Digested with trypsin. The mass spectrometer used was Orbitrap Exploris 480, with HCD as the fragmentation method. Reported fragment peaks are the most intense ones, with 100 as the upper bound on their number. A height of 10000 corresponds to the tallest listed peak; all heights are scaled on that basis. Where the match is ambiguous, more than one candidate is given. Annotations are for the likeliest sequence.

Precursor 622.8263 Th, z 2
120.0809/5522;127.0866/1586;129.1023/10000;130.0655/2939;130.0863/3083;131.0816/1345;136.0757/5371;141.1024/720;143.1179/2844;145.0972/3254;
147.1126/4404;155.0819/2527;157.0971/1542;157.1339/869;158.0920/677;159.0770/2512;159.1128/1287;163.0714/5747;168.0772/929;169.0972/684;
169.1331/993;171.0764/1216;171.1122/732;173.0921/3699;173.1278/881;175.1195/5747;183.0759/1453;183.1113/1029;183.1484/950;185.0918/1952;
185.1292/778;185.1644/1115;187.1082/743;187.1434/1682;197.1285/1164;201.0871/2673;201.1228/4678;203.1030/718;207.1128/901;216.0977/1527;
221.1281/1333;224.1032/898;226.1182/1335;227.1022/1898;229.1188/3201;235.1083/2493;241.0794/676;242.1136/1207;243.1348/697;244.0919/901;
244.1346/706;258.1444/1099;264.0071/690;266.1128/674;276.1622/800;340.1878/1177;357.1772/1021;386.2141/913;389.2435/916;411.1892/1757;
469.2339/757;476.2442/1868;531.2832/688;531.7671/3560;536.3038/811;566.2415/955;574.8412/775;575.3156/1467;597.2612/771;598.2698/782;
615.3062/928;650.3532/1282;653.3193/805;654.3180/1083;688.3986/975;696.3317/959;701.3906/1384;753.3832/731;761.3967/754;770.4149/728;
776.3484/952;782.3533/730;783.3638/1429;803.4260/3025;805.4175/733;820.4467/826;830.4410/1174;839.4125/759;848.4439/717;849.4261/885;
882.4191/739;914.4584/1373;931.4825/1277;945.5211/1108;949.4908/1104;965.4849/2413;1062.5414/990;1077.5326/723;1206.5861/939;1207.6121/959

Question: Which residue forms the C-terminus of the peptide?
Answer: Lysine [K].

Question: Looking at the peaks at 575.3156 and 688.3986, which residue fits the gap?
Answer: The difference is 113.0830, which corresponds to leucine or isoleucine (L/I), residue mass 113.0841.

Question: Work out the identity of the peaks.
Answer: y1-H2O 129.1023, y1-NH3 130.0863, y1 147.1126, a2 173.0921, b2-H2O 183.0759, b2 201.0871, y4 476.2442, y5 575.3156, b6-NH3 653.3193, y6 688.3986, y7 803.4260, y8-NH3 914.4584, y8 931.4825

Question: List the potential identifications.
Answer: EALQDIVNNTK [99%]

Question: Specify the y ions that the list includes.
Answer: y1, y4, y5, y6, y7 and y8.

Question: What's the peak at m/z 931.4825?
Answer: m/z 931.4825 is identified as y8, representing the last 8 residues (QDIVNNTK), charge 1+.

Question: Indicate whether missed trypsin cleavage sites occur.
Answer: The peptide contains none.